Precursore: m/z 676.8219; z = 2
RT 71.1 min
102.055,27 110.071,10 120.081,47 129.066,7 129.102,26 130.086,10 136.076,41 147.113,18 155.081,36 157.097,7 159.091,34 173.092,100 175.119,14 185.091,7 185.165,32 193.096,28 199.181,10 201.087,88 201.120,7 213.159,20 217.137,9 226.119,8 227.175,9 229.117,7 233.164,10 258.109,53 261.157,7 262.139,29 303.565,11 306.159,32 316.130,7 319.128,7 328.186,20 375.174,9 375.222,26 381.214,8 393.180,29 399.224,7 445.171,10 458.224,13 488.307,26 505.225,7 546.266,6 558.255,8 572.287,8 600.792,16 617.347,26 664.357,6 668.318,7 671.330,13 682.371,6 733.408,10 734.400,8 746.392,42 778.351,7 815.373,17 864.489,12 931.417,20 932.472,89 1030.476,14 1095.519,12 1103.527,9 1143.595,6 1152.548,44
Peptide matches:
* AEGYWEELLDK	99%
Mods: none | Elemental formula: C62H89N13O21 | Monoisotopic mass: 1351.6296 Da | Matched intensity: 58% | Backbone bonds with an ion: 9 of 10 | Neutral mass: 1351.629 Da
Fragment ions: 147.113: y1 | 262.139: y2 | 375.222: y3 | 488.307: y4 | 617.347: y5 | 746.392: y6 | 932.472: y7 | 1095.519: y8 | 1152.548: y9 | 201.087: b2 | 258.109: b3 | 129.102: y1-H2O | 130.086: y1-NH3 | 458.224: y7-NH3++ | 173.092: a2 | 199.181: internal LL-CO | 227.175: internal LL | 229.117: internal LD | 316.130: internal WE | 445.171: internal WEE | 558.255: internal WEEL | 102.055: immonium E | 136.076: immonium Y | 159.091: immonium W
Looks chimeric with: VLDAPGGGSMLVMEHLDMR, 3+, precursor 676.66. Ions: 175.119: y1 | 213.159: b2 | 306.159: y2 | 328.186: b3 | 399.224: b4 | 671.330: y5 | 931.417: y7 | 1030.476: y8

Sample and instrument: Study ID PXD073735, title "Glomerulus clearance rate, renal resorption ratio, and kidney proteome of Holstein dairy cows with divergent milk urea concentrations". Sample species: Bos taurus. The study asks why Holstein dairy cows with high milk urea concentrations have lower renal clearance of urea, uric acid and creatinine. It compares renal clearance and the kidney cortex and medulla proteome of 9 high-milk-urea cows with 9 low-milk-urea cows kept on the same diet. Recorded for this sample: strain: German Holstein; material: kidney cortex and medulla; medium: total mixed ration, 15% crude protein. Proteins were cut into peptides with trypsin. Instrument used: Q Exactive HF.